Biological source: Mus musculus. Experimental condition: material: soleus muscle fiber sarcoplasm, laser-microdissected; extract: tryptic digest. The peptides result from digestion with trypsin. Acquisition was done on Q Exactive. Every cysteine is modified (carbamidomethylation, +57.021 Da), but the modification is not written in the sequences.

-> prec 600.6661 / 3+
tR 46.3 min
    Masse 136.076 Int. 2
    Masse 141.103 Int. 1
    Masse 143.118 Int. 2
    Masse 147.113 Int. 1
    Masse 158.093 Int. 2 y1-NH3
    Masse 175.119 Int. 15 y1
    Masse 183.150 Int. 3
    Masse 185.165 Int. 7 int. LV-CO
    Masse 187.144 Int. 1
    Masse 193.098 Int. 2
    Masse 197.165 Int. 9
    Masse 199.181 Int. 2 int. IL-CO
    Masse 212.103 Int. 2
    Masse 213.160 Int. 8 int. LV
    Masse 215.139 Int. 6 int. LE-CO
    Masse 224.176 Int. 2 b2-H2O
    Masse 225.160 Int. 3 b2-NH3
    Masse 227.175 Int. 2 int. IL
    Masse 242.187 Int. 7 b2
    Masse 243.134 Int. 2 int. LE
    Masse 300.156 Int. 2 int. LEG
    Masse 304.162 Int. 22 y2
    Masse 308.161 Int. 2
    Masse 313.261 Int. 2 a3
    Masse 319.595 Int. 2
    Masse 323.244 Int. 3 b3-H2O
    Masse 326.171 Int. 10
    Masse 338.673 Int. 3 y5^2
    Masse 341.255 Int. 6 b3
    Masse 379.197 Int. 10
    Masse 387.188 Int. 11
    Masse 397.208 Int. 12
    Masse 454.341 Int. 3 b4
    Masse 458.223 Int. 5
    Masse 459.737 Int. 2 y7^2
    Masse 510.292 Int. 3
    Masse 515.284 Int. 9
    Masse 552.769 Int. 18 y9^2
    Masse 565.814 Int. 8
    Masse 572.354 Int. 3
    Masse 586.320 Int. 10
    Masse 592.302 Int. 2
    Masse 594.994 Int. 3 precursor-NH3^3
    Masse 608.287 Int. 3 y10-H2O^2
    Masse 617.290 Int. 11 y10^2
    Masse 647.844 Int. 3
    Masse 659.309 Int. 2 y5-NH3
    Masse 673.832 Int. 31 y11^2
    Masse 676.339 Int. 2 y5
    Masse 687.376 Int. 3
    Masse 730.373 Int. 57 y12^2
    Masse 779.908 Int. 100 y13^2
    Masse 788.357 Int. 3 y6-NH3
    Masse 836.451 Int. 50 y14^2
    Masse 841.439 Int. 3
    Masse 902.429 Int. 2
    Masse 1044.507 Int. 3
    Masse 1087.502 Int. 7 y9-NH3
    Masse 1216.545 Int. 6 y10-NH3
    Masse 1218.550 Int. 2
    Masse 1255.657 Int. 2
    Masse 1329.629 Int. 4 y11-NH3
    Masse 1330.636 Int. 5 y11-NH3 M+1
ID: KLVILEGELERSEER
Confidence in the match: near certain, 99%
Chemical formula: C77H134N22O27; Error: -1.3 ppm; Matched intensity: 75%; Cleavages seen: 10 of 14; Protein's organism: Mus musculus; Neutral mass: 1798.976 Da; Order not shown by the fragments: G7-E8, L9-E10, R11-E13